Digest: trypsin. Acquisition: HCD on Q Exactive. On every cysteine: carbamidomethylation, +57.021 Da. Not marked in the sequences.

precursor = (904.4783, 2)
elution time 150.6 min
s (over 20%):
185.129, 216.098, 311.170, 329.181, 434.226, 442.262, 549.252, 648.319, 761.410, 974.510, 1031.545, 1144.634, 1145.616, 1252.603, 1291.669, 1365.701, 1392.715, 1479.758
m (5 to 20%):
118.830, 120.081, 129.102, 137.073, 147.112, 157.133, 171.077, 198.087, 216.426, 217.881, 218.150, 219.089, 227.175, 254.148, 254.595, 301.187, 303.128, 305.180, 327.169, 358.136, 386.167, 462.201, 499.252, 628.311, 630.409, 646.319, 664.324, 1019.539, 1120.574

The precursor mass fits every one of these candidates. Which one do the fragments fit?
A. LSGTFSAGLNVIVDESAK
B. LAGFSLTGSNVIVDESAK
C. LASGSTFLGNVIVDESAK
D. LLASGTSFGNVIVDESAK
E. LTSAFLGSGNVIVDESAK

Option C: LASGSTFLGNVIVDESAK. Matched ions (b and y): 10 for A, 9 for B, 16 for C, 11 for D and 9 for E.

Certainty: almost certain
Peaks accounted for: 1031.55: y10, 1144.63: y11, 216.10: int. ASG, 761.41: y7, 329.18: b4, 648.32: y6, 1291.67: y12, 1392.72: y13, 549.25: y5, 311.17: b4-18, 1479.76: y14, 974.51: y9, 185.13: b2, 434.23: y4, 301.19: a4, 198.09: int. ASG-18, 499.25: b6-18, 147.11: y1, 305.18: y3, 157.13: a2, 129.10: y1-18, 664.32: b7, 120.08: F immonium, 646.32: b7-18, 254.15: b3-18, 303.13: int. ASGS, 218.15: y2